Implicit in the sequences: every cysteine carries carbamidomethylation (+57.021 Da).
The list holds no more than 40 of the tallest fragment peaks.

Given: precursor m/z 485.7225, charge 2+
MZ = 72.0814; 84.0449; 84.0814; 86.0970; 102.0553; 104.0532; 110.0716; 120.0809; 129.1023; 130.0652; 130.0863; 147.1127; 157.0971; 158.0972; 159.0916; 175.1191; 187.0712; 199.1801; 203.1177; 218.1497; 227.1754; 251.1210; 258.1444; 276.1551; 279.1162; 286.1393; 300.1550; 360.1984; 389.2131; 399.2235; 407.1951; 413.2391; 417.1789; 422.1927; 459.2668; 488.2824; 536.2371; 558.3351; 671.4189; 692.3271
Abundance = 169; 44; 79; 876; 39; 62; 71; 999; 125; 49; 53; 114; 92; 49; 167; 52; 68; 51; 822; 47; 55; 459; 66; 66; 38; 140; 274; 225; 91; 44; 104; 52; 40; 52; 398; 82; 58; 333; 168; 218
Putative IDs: {"FMGVEMEK": "confident, 99%"}
Modified residues: none; Formula: C42H67N9O13S2; Monoisotopic mass: 969.4300 Da; Explained intensity: 41%; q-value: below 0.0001
Assignments:
72.08 → imm. V
84.04 → imm. E-H2O
84.08 → imm. K-NH3
102.06 → imm. E
104.05 → imm. M
120.08 → imm. F
129.10 → y1-H2O
130.09 → y1-NH3
147.11 → y1
251.12 → a2
258.14 → y2-H2O
276.16 → y2
279.12 → b2
286.14 → int(GVE)
407.20 → y3
417.18 → int(MGVE)
536.24 → y4
692.33 → y6

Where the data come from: The sample was obtained from Dicentrarchus labrax. The digesting enzyme was trypsin. Run on Q Exactive.